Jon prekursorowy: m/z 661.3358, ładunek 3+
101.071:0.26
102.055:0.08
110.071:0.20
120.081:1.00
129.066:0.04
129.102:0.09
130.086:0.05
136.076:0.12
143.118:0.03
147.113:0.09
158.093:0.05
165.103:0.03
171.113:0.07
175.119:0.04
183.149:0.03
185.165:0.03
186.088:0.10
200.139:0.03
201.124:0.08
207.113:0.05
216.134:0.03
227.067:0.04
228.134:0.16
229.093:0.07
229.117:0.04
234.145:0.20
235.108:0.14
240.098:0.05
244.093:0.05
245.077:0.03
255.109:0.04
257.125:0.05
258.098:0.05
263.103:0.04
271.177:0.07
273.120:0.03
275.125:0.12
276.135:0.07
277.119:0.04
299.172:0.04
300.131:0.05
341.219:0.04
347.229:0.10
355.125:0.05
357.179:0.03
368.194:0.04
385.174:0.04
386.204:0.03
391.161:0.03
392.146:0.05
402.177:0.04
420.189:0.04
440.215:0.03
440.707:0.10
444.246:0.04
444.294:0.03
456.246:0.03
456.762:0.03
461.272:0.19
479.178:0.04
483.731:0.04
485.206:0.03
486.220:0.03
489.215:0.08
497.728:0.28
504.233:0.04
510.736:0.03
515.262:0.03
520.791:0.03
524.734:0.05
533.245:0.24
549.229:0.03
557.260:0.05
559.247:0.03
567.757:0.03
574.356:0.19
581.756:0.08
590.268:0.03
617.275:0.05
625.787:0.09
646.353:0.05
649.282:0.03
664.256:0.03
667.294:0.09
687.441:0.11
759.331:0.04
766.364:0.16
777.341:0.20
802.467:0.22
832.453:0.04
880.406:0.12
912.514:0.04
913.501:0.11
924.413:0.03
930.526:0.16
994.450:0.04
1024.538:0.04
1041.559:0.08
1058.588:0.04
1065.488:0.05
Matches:
1) IGGASFEDFQQDLLNLSK (near certain)
Modifications: none | Chemical formula: C88H136N22O30 | Matched intensity: 62%
Annotated peaks: {"101.071": "immonium Q", "102.055": "immonium E", "120.081": "immonium F", "129.066": "int. GA", "129.102": "y1-H2O", "130.086": "y1-NH3", "143.118": "a2", "147.113": "y1", "171.113": "b2", "186.088": "int. GGA", "200.139": "a3", "201.124": "int. LS", "207.113": "int. SF-CO", "216.134": "y2-H2O", "227.067": "int. ED-H2O", "228.134": "b3", "229.117": "int. DL", "234.145": "y2", "235.108": "int. SF", "244.093": "int. QD", "245.077": "int. ED", "257.125": "int. QQ", "263.103": "int. DF", "271.177": "a4", "273.120": "int. GGAS", "276.135": "int. FQ", "277.119": "int. FE", "299.172": "b4", "341.219": "int. LLN", "347.229": "y3", "357.179": "int. QDL", "368.194": "b5-H2O", "386.204": "b5", "391.161": "int. DFQ", "392.146": "int. FED", "444.246": "y4-NH3", "456.246": "int. DLLN", "456.762": "y8-H2O^2+", "461.272": "y4", "479.178": "int. SFED", "515.262": "b6-H2O", "520.791": "y9-H2O^2+", "574.356": "y5", "687.441": "y6", "759.331": "b8-H2O", "777.341": "b8", "802.467": "y7", "912.514": "y8-H2O", "913.501": "y8-NH3", "924.413": "b9", "930.526": "y8", "1041.559": "y9-NH3", "1058.588": "y9"}

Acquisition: Proteins were cut into peptides with trypsin. The method of fragmentation was HCD.